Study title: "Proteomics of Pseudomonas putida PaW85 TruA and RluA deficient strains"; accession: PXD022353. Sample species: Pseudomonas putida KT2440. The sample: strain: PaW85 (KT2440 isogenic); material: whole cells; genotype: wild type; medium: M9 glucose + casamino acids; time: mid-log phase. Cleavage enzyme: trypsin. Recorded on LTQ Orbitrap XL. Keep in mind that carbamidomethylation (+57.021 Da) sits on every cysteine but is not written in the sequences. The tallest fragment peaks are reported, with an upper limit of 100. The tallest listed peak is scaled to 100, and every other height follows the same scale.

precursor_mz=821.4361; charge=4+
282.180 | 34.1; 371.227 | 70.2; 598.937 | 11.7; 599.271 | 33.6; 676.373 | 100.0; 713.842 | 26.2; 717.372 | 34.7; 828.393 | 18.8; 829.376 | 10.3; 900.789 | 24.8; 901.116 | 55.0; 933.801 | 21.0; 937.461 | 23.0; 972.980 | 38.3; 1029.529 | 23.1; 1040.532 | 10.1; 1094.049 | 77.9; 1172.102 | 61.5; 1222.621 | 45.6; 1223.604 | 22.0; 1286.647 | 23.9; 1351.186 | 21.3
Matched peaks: y12 (1286.65); y17++ (937.46); y18++ +A (972.98); y19++ +L (1029.53); y20++ +E (1094.05); y22++ +GV (1172.10); y23++ +T (1222.62); y27+++ (900.79); y28+++ +V (933.80); b4 (371.23); b3-H2O (282.18); y27+++ iso1 (901.12)
Best hit: ISVAIVGAGATGVELAAELHHAAHELAAYGLDR (high, 90%)
Mods: none
Theoretical neutral mass: 3281.7157 Da
Error: -0.1 ppm
Intensity explained: 63%
Protein's organism: Pseudomonas putida